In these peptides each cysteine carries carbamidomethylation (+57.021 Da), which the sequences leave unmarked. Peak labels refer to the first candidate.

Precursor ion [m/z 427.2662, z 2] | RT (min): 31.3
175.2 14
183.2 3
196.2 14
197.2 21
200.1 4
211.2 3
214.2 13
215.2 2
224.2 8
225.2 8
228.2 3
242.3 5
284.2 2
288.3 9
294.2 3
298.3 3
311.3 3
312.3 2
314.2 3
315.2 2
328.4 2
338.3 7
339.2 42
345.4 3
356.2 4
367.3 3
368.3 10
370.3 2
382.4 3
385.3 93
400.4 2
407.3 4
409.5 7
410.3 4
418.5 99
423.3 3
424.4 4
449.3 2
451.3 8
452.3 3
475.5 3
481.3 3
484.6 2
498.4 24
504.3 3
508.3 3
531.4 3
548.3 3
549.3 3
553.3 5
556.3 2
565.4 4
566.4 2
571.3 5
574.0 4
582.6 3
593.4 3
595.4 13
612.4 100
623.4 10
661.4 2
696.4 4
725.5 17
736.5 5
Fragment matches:
y1 +R	175.2
y2 +I	288.3
y3 +P	385.3
y4 +L	498.4
y5 +N	612.4
y6 +L	725.5
b3 +QLN	356.2
y3-H2O	367.3
y3-NH3	368.3
y5-NH3	595.4
b2-H2O	224.2
b3-H2O	338.3
b3-NH3	339.2
b4-H2O	451.3
b5-H2O	548.3
b5-NH3	549.3
b6-H2O	661.4
a2	214.2
p-H2O 2+	418.5
Putative peptide: QLNLPIR, near certain
Modifications: none; Calculated mass: 852.5181 Da; Precursor mass error: -0.3 ppm; Share of listed intensity explained: 72%; Bonds covered: 6 of 6; Observed mass: 852.518 Da

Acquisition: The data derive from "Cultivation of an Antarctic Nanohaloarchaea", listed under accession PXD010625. The sample: run type: fraction series; organism: Candidatus Nanohaloarchaeum antarcticus with Halorubrum lacusprofundi (enrichment co-culture); material: cells (whole cell protein extract); extract: SDS-PAGE gel slice, in-gel trypsin digest; fraction: gel slice below 52 kDa. Proteins were digested with trypsin. Instrument used: Orbitrap Fusion Lumos. Fragment tolerance: 0.5 m/z.